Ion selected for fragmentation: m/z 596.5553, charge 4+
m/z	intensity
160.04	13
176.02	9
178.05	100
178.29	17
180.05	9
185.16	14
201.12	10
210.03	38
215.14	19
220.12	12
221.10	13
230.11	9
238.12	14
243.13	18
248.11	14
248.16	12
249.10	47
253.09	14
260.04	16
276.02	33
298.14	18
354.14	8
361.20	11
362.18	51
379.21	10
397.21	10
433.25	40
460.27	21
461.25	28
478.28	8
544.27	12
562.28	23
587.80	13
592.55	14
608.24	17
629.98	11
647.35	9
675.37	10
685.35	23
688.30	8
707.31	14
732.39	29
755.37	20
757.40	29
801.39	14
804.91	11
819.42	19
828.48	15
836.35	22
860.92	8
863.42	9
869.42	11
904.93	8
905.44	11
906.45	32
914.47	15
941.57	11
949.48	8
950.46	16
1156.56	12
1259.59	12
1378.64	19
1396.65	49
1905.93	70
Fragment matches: [(248.16, "y2"), (433.25, "y5"), (562.28, "y6"), (675.37, "y7"), (732.39, "y8"), (819.42, "y9"), (906.45, "y10"), (1259.59, "y13"), (1396.65, "y14"), (755.37, "y15++"), (804.91, "y16++"), (869.42, "y17++"), (1905.93, "y19"), (379.21, "b3"), (478.28, "b4"), (544.27, "y6-H2O"), (1378.64, "y14-H2O"), (248.11, "b2-H2O"), (249.10, "b2-NH3"), (361.20, "b3-H2O"), (362.18, "b3-NH3"), (460.27, "b4-H2O"), (461.25, "b4-NH3"), (757.40, "b7-H2O"), (215.14, "internal-LE-CO"), (230.11, "internal-GAT"), (243.13, "internal-LE"), (298.14, "internal-PAE"), (354.14, "internal-HSE"), (397.21, "internal-VPAE"), (647.35, "internal-PAEVLH")]
Candidates:
1) QHLVPAEVLHSEHSSGLEGGATK: near certain, 99%
Modifications: none; Molecular formula: C102H163N31O35; Intensity explained: 55%; Backbone bonds with an ion: 14 of 22; Organism: Mus musculus; Order taken from the database: Q1-L3, P5-A6, S11-H13, G19-A21, T22-K23

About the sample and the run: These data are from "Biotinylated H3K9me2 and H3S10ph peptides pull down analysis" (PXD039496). The biological material was derived from Mus musculus. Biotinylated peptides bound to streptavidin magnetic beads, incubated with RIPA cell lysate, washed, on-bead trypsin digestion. Experimental condition: strain: EGFP-SSC cell line; material: spermatogonial stem cell lysate; treatment: H3K9me2 peptide bait; time: 48 h differentiation co-culture; extract: biotin-streptavidin peptide pull-down, on-bead digest. Enzyme: trypsin. Measurements were performed with Orbitrap Fusion Lumos as the instrument. The peak lists were processed by MaxQuant, which moves fragments of known charge to their 1+ m/z.